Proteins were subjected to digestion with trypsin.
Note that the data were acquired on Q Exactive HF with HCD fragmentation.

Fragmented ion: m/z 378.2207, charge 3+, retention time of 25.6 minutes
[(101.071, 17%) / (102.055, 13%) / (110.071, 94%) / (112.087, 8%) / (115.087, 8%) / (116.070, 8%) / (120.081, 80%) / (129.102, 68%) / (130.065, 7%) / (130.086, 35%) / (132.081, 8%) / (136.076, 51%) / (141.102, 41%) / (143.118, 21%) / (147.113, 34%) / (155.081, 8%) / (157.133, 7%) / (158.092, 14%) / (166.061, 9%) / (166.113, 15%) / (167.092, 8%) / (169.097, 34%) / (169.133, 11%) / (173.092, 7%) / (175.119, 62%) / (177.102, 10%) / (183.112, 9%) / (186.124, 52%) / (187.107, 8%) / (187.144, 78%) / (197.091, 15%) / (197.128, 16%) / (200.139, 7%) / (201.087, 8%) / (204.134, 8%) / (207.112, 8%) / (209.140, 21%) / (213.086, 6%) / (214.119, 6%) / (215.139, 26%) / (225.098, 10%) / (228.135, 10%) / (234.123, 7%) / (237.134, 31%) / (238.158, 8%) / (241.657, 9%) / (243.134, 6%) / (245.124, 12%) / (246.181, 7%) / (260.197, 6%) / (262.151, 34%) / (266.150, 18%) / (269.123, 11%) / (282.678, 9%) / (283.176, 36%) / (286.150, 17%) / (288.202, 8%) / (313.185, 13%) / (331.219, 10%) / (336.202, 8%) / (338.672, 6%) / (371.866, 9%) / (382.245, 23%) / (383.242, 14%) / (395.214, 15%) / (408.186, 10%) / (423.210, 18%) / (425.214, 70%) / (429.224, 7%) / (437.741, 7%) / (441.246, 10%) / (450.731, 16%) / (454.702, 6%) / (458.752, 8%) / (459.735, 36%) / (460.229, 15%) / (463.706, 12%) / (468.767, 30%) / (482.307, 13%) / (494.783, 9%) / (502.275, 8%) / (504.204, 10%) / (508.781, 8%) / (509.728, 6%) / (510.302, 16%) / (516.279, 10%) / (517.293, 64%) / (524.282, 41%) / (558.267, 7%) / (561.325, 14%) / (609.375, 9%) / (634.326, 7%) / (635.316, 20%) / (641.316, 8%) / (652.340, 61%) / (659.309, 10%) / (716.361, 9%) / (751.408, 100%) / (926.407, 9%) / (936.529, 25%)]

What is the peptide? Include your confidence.
VPK(cam)VQVYSR
Confidence in the match: probable, 90%
Alternatives: none

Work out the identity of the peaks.
y1 = 175.12 | y2 = 262.15 | y3 = 425.21 | y4 = 524.28 | y5 = 652.34 | y6 = 751.41 | y7 = 936.53 | y7^2 = 468.77 | y8^2 = 517.29 | b2 = 197.13 | b3 = 382.25 | b5 = 609.38 | y1-17 = 158.09 | y2-17 = 245.12 | y3-17 = 408.19 | y5-18 = 634.33 | y5-17 = 635.32 | y8-17^2 = 508.78 | b3-17^2 = 183.11 | a2 = 169.13 | int(PK(cam)VQ) = 510.30 | Q immonium = 101.07 | R-17 immonium = 112.09 | Y immonium = 136.08

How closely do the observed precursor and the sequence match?
The deviation from the calculated m/z of 378.2206 is +0.2 ppm.

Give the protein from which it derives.
Beta-2-microglobulin (B2M, P30441), residues 24 to 32.

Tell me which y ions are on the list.
y1, y2, y3, y4, y5, y6, y7 and y8.